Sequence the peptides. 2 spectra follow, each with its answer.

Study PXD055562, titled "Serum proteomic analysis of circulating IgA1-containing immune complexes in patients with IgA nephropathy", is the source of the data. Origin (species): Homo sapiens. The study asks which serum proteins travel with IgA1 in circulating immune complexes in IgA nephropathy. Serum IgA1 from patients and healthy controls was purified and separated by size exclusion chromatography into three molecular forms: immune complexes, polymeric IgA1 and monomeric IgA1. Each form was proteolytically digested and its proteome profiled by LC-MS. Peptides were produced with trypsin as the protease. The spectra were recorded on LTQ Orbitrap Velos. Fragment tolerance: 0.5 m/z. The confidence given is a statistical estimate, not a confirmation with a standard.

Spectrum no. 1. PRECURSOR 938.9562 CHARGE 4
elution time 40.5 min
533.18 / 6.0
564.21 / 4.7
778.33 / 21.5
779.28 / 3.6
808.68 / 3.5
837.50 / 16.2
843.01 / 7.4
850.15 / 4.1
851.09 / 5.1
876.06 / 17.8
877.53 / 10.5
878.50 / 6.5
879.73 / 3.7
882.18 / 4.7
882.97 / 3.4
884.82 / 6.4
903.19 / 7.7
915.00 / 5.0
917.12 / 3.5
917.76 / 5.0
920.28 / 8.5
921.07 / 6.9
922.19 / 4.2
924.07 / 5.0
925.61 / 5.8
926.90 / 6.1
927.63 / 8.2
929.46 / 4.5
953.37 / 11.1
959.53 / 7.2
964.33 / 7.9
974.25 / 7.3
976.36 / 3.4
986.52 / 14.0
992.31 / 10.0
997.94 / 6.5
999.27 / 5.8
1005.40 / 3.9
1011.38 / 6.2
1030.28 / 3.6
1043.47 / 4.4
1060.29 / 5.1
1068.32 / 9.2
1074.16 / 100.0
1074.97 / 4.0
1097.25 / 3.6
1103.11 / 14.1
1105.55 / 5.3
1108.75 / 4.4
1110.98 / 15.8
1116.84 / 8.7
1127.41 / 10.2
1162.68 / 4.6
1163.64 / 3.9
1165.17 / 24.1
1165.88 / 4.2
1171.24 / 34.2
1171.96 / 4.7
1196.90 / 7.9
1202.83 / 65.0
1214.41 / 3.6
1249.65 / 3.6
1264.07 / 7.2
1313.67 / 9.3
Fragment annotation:
533.18 → b_5
778.33 → y_6
779.28 → y_6 isotope
876.06 → b_25^3+
877.53 → y_7
878.50 → y_7 isotope
964.33 → y_8
992.31 → b_9
1074.16 → y_29^3+
1103.11 → b_31^3+
1116.84 → y_30^3+
1127.41 → y_9
1165.17 → b_32^3+ or y_31-H2O^3+
1171.24 → y_21^2+ or y_31^3+
1202.83 → b_33^3+
1214.41 → b_23^2+
1264.07 → b_24^2+
1313.67 → b_25^2+
Peptide call: AAVYQPQPHPQPPPYGHCVTDSGVVYSVGM(+15.99)QWLK
Reliability: 0.95
Other candidates: n/a
Monoisotopic mass: 3751.7916 Da | Intensity explained: 56%

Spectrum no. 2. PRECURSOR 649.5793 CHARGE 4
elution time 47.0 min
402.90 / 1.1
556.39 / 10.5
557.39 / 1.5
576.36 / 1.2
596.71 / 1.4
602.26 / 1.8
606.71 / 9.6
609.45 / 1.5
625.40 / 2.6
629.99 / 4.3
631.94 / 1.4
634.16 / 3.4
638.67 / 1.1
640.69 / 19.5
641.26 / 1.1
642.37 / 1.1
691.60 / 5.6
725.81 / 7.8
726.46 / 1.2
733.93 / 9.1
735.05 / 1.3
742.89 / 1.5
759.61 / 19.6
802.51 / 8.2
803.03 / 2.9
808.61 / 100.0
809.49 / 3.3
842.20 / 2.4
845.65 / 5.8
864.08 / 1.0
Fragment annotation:
556.39 → y_10^2+
691.60 → y_19^3+
733.93 → b_14-H2O^2+
759.61 → y_21^3+
802.51 → y_22-H2O^3+
808.61 → y_22^3+
842.20 → y_23^3+
Peptide call: ATFTCFVVGSDLKDAHLTWEVAGK
Reliability: 0.99
Other candidates: n/a
Monoisotopic mass: 2594.2839 Da | Intensity explained: 67%